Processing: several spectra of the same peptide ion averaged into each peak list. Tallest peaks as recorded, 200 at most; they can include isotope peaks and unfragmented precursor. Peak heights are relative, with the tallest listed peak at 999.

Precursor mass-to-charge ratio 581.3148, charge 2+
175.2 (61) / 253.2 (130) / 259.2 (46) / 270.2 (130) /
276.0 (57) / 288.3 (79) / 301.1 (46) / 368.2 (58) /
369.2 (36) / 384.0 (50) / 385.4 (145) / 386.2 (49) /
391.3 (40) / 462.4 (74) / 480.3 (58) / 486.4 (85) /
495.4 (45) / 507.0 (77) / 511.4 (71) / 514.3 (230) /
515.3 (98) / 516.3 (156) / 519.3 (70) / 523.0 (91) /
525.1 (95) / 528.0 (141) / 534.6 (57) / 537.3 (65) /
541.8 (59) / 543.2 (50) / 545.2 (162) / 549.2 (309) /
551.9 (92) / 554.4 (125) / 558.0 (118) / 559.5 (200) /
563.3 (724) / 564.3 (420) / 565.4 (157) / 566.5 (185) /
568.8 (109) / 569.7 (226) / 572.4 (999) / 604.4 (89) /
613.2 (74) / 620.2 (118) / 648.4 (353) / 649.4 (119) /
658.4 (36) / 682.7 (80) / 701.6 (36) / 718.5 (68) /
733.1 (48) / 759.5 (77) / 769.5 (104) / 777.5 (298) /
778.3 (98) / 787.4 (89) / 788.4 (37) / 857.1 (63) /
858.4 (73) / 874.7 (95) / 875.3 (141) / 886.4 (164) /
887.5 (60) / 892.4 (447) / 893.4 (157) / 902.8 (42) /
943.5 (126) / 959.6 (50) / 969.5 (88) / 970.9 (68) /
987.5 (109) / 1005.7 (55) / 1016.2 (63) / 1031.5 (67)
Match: LRDEVSSVTR
Certainty: 0.99
Mods: none
Formula: C47H84N16O18
Explained intensity: 48%
Bonds covered: 9 of 9
Protein match: Putative enoyl reductase C646.07c (SPBC646.07c, O94511)
Position in protein: 30-39
Organism: Schizosaccharomyces pombe
Marked peaks:
175.2  y1
276.0  y2
462.4  y4
549.2  y5
648.4  y6
777.5  y7
892.4  y8
525.1  y9^2+
270.2  b2
385.4  b3
514.3  b4
613.2  b5
787.4  b7
886.4  b8
987.5  b9
259.2  y2-17
1031.5  y9-17
253.2  b2-17
368.2  b3-17
769.5  b7-18
969.5  b9-18
486.4  a4
572.4  p-18^2+
386.2  b3 isotope
515.3  b4 isotope
649.4  y6 isotope
788.4  b7 isotope
887.5  b8 isotope
893.4  y8 isotope

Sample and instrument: Source species: Schizosaccharomyces pombe. Fragmentation method: CID. Fragment m/z values are accurate only to about 0.5.